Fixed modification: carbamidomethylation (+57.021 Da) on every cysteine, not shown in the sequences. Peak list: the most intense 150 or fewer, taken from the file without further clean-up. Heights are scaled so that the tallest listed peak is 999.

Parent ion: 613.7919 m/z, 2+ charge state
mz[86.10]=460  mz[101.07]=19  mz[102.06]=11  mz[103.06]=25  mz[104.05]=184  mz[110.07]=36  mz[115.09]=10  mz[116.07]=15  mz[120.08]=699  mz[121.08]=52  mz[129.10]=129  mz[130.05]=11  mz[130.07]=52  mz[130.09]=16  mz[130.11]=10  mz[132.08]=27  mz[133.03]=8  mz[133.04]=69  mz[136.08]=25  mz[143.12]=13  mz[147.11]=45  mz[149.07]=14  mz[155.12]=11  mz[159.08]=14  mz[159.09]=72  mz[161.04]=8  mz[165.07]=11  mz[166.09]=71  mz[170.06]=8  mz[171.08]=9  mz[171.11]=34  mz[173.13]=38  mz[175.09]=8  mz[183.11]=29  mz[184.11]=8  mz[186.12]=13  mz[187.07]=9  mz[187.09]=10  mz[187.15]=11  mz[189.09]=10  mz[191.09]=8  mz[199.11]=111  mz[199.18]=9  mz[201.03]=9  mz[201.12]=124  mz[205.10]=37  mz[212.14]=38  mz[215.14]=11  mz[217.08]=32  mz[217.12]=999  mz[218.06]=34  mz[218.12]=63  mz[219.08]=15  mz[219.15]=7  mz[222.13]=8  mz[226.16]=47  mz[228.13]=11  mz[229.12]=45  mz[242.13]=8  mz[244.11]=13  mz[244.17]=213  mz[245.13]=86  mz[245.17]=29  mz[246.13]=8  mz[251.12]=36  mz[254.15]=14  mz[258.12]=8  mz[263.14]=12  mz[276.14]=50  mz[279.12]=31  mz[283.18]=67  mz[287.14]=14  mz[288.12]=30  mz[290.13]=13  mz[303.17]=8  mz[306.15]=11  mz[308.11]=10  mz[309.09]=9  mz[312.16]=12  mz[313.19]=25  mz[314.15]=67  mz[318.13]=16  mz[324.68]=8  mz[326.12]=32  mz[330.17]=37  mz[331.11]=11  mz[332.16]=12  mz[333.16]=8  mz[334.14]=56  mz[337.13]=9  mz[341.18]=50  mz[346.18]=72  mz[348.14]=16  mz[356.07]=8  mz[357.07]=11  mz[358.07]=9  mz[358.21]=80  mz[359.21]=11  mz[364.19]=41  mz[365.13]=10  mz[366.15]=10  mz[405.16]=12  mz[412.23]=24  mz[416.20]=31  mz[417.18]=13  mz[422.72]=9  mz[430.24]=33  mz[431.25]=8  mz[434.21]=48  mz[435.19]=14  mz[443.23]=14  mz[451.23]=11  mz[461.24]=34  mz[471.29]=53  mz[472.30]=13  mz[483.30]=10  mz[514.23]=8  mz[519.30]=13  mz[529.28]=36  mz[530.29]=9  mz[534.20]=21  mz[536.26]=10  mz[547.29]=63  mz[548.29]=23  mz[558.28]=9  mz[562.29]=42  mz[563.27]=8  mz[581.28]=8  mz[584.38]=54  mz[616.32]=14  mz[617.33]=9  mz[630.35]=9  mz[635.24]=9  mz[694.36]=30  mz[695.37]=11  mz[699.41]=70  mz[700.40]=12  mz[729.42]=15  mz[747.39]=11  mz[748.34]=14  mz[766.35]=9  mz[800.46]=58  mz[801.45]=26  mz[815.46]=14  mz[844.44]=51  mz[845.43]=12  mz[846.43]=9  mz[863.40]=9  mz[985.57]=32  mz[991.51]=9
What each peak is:
217.12,y2 +PT
364.19,y3 +F
461.24,y4 +P
562.29,y5 +T
201.12,b2 +LS
332.16,b3 +M
536.26,b5 +FG
766.35,b7 +ET
863.40,b8 +P
102.06,y1-H2O
199.11,y2-H2O
346.18,y3-H2O
443.23,y4-H2O
183.11,b2-H2O
314.15,b3-H2O
173.13,a2
159.08,internal GE-CO
187.07,internal GE
191.09,internal SM-CO
205.10,internal FG
219.08,internal SM
245.13,internal PF
251.12,internal MF-CO
279.12,internal MF
288.12,internal GET
348.14,internal SMF-H2O
366.15,internal SMF
86.10,immonium L/I
104.05,immonium M
120.08,immonium F
121.08,immonium F isotope
218.12,y2 isotope
246.13,internal PF isotope
Proposed sequence: LSMFGETPFPT (99%)
Chemical formula: C57H83N11O17S; Theoretical neutral mass: 1225.5689 Da; Precursor error: +0.3 ppm; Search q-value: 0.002; Source protein: Uncharacterized protein (DPMN_108715, A0A9D4K9F4)

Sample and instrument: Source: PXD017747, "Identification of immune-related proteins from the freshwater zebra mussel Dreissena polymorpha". This one is from Dreissena polymorpha. enzyme=trypsin. Spectra from Q Exactive HF.